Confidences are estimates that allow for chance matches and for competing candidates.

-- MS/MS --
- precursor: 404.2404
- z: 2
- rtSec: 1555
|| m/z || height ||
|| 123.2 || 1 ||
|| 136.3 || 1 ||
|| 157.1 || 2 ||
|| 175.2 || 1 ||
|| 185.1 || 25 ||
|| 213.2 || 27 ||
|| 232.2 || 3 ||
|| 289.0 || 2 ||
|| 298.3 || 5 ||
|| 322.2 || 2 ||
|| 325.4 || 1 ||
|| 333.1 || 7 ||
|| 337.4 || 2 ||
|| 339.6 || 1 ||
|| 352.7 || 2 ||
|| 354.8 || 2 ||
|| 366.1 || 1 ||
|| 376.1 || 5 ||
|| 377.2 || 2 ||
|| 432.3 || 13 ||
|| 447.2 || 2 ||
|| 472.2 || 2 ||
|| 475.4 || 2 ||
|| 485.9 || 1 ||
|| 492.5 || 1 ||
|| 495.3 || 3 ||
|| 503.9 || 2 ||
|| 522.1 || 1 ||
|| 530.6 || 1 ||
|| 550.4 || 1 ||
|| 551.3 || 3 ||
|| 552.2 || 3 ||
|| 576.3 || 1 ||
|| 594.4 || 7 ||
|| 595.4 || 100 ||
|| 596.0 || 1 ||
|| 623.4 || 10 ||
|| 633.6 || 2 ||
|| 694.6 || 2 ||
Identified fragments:
232.2  y2 +GR
333.1  y3 +T
432.3  y4 +V
595.4  y5 +Y
298.3  y5²⁺
694.6  y6 +V
213.2  b2 +LV
376.1  b3 +Y
157.1  y1-H2O
185.1  a2
Peptide call: LVYVTGR, almost certain
Mods: none; Molecular formula: C37H62N10O10; Calculated monoisotopic mass: 806.4650 Da; Precursor mass error: +1.5 ppm; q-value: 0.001; Protein: Haloacid dehalogenase-like hydrolase (MXAN_2665, Q1D8Y9); Position in protein: 137-143

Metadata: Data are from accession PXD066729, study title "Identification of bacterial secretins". The study identifies the proteins forming slime-secreting nozzle structures in gliding myxobacteria and cyanobacteria. Nozzle-enriched fractions from cell envelopes of Myxococcus xanthus and several filamentous cyanobacteria were purified by density gradients and analysed by mass spectrometry to identify PilQ/GspD family secretins. Sample conditions: organism: Myxococcus xanthus; strain: DK1622; material: cell envelope. The peptides come from proteins digested with trypsin. Instrument = LTQ Orbitrap Elite; fragmentation = CID. Fragment m/z values are accurate only to about 0.5.